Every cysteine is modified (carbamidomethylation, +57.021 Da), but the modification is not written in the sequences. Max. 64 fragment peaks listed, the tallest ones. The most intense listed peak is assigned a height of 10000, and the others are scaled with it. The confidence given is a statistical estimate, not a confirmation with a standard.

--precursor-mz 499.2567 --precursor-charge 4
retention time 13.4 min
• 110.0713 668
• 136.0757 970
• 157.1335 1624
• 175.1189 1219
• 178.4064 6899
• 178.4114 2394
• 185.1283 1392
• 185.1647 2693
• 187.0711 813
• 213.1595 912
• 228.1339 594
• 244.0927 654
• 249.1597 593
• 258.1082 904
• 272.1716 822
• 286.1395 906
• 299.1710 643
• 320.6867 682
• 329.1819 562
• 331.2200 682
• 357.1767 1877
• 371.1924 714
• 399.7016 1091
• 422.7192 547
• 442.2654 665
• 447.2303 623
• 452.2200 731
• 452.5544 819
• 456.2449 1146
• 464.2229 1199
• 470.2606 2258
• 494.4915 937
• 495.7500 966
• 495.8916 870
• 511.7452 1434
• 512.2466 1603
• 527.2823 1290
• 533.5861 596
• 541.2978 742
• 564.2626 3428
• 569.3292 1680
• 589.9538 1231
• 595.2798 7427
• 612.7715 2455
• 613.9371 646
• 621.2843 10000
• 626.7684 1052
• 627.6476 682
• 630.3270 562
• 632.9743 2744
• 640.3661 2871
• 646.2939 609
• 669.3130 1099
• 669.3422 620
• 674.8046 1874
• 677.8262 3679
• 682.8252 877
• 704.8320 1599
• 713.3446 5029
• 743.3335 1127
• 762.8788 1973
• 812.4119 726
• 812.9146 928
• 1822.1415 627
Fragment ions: 175.1189 y1 +R; 331.2200 y2 +R; 399.7016 y6(2+); 464.2229 y7(2+) +E; 564.2626 y9(2+) +EA; 621.2843 y10(2+) +N; 677.8262 y11(2+) +L; 452.2200 y11(3+); 713.3446 y12(2+) +A; 762.8788 y13(2+) +V; 812.4119 y14(2+) +V; 627.6476 y17(3+) +AGE; 185.1283 b2 +IA; 371.1924 b4 +GE; 470.2606 b5 +V; 569.3292 b6 +V; 640.3661 b7 +A; 612.7715 y10-17(2+); 669.3130 y11-17(2+); 704.8320 y12-17(2+); 157.1335 a2; 442.2654 a5; 187.0711 int GE; 228.1339 int LN; 244.0927 int NE; 258.1082 int AGE; 286.1395 int GEV; 299.1710 int ALN; 357.1767 int LNE; 110.0713 H immonium; 452.5544 y11(3+) isotope; 812.9146 y14(2+) isotope
Proposed peptide: IAGEVVALNEAESNHERR
Confidence: confident, 99%
Other possibilities: none in contention
Mods: none
Theoretical neutral mass: 1992.9977 Da
Precursor error: -0.0 ppm
Protein: DmX-like protein 1 (DMXL1, Q9Y485)
Location: 1353-1370
Protein's organism: Homo sapiens
Observed mass: 1992.998 Da
Residues the ladder does not order: G3-E4, E10-A11, S13-E16

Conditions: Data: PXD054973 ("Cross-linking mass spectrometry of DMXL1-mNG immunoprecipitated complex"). The sample was obtained from Homo sapiens. Cross-linking mass spectrometry was used to capture protein interactions within the DMXL1 complex, which relates to V-ATPase. DMXL1 tagged with mNeonGreen was affinity-purified from U2OS cells and the immune complexes were cross-linked on beads with DSSO. Conditions of this sample: strain: U2OS; material: cells; genotype: DMXL1-mNeonGreen tagged; extract: anti-mNeonGreen immunoprecipitate, DSSO cross-linked peptides. The peptides result from digestion with trypsin. The fragmentation method was HCD, and the measurements were made on Orbitrap Fusion Lumos.